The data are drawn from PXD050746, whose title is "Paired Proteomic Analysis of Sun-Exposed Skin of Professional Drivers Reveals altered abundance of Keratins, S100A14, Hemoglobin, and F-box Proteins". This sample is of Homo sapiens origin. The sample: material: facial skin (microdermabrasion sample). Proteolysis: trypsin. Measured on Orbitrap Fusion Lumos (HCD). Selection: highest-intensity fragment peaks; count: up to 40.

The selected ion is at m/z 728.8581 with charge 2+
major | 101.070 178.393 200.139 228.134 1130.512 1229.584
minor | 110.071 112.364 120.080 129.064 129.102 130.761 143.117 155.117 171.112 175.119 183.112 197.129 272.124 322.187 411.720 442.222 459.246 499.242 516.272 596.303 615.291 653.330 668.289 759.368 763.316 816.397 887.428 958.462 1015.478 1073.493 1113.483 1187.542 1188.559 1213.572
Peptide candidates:
1) [Carbamidomethyl]-AVVGDAQYHHFR (85%)
Modifications: carbamidomethylation on the N-terminus
Chemical formula: C65H93N21O18
Calculated mass: 1455.7007 Da
Share of listed intensity explained: 66%
Taxon: Homo sapiens
Annotation: 101.070 (a1), 110.071 (imm(H)), 120.080 (imm(F)), 129.064 (b1), 175.119 (y1), 200.139 (a2), 228.134 (b2), 272.124 (internal VGD), 322.187 (y2), 442.222 (y3-NH3), 459.246 (y3), 596.303 (y4), 615.291 (y10 2+), 759.368 (y5), 887.428 (y6), 958.462 (y7), 1073.493 (y8), 1113.483 (y9-NH3), 1130.512 (y9), 1229.584 (y10)